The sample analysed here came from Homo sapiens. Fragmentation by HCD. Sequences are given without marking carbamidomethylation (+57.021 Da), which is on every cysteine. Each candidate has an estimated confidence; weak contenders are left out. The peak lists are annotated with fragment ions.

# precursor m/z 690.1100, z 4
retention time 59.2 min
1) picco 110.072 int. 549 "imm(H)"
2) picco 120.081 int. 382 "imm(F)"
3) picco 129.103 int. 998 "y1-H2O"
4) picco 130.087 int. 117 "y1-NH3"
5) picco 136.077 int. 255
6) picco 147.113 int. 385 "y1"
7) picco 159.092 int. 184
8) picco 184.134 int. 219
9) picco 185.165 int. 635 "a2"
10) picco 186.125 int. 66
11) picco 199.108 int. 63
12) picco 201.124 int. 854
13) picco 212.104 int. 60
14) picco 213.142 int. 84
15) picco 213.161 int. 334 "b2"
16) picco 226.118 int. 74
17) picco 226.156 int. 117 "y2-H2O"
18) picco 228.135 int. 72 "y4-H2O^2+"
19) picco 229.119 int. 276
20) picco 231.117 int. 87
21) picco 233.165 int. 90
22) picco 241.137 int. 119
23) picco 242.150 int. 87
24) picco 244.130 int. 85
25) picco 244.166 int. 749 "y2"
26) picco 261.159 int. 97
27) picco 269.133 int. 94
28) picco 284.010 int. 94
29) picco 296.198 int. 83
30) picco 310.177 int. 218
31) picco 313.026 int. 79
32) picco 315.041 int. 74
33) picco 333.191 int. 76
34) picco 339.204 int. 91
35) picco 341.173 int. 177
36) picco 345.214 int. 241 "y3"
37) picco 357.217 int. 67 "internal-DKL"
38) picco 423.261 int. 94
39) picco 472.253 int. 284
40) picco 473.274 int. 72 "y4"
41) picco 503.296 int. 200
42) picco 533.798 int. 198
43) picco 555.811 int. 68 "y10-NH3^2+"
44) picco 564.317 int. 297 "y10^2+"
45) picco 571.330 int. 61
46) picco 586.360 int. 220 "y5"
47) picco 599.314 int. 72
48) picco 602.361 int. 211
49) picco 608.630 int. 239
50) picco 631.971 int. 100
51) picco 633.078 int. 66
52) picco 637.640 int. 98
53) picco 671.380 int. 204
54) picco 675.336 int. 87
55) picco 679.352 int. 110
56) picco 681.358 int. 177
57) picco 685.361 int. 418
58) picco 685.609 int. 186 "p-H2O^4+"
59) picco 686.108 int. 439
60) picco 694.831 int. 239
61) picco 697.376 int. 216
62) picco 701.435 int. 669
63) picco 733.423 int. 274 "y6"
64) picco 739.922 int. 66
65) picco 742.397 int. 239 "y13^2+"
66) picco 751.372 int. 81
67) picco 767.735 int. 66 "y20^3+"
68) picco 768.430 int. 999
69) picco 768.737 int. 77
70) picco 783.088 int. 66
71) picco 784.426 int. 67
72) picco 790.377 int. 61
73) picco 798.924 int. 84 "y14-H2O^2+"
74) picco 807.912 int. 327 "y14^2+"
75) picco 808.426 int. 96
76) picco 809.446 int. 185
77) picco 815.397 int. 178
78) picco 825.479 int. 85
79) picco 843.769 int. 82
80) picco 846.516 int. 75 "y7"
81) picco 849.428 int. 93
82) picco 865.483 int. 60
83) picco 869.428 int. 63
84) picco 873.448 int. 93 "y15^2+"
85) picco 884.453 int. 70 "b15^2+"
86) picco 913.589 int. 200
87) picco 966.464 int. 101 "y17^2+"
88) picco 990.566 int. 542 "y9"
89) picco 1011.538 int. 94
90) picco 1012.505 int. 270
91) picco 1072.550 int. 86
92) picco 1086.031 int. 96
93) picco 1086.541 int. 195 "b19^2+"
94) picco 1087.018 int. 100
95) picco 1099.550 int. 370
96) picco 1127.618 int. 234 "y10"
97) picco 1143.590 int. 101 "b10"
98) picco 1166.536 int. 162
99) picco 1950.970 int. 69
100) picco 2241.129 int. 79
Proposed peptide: VLEDKLKGEMMDLQHGSLFLQTPK
Probability correct: 0.90
Chemical formula: C122H201N31O37S2; Monoisotopic mass: 2756.4241 Da; Matched intensity: 40%; Residues the ladder does not order: V1-L2, E3-D4, K5-K7, G8-E9, D12-Q14, G16-S17